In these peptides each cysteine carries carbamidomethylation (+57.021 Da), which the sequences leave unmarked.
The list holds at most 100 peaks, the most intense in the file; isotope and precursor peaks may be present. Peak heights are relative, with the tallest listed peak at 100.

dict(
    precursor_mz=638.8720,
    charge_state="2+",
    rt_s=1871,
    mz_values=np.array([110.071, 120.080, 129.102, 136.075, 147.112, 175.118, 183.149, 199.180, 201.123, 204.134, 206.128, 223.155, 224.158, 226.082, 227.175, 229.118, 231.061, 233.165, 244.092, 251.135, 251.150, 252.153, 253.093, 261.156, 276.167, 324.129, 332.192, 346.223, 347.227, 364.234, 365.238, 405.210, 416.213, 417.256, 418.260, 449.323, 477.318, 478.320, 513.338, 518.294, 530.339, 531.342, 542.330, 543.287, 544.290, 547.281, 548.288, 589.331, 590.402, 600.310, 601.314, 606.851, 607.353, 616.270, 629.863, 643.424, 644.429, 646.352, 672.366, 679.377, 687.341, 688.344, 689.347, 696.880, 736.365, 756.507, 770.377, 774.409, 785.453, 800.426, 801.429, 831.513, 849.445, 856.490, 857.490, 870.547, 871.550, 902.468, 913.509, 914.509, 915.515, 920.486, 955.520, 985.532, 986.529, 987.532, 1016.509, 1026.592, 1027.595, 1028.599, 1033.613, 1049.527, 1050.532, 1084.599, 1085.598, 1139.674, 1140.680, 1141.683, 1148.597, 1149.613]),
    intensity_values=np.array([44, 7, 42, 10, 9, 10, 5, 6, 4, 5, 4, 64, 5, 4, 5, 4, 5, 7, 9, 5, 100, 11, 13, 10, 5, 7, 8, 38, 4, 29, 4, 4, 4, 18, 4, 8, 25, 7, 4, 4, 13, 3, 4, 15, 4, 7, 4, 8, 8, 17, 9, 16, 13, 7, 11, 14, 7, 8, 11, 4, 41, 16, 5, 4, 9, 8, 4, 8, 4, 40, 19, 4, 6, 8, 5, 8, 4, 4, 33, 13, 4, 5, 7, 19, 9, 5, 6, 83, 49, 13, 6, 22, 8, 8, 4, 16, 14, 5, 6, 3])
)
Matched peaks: 147.11 y1 | 204.13 y2 | 261.16 y3 | 332.19 y4 | 543.29 y6 | 600.31 y7 | 687.34 y8 | 800.43 y9 | 913.51 y10 | 1026.59 y11 | 1139.67 y12 | 251.15 b2 | 364.23 b3 | 477.32 b4 | 590.40 b5 | 831.51 b8 | 129.10 y1-18 | 346.22 b3-18 | 223.16 a2 | 449.32 a4 | 629.86 parent-18^2+ | 199.18 int LL-28 | 201.12 int IS | 227.18 int LL | 110.07 immonium H | 224.16 a2 M+1 | 252.15 b2 M+1 | 347.23 b3-18 M+1 | 365.24 b3 M+1 | 478.32 b4 M+1 | 544.29 y6 M+1 | 601.31 y7 M+1 | 688.34 y8 M+1 | 689.35 y8 M+2 | 801.43 y9 M+1 | 914.51 y10 M+1 | 915.52 y10 M+2 | 1027.60 y11 M+1 | 1028.60 y11 M+2 | 1140.68 y12 M+1 | 1141.68 y12 M+2
Proposed peptide: HLLIISGPNAGGK
Confidence: 0.99
Theoretical neutral mass: 1275.7299 Da; Bond coverage: 12 of 12; Protein match: Endonuclease MutS2 (mutS2, A0A2M8TJ89); Location: 353-365; Species: Prevotella intermedia; Neutral mass: 1275.729 Da
Probably co-isolated: KVEAIM(ox)AIETR (2+), giving 175.12 y1 | 276.17 y2 | 405.21 y3 | 518.29 y4 | 589.33 y5 | 736.37 y6 | 849.45 y7 | 920.49 y8 | 1049.53 y9 | 1148.60 y10

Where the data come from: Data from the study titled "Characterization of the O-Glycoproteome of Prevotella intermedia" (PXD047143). Organism of origin: Prevotella intermedia ATCC 25611 = DSM 20706. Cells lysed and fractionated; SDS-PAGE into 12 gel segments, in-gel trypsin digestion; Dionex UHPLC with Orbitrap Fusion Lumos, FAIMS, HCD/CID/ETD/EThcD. Sample conditions: strain: ATCC 25611. Cleaved with trypsin. Instrument for these spectra: Orbitrap Fusion Lumos.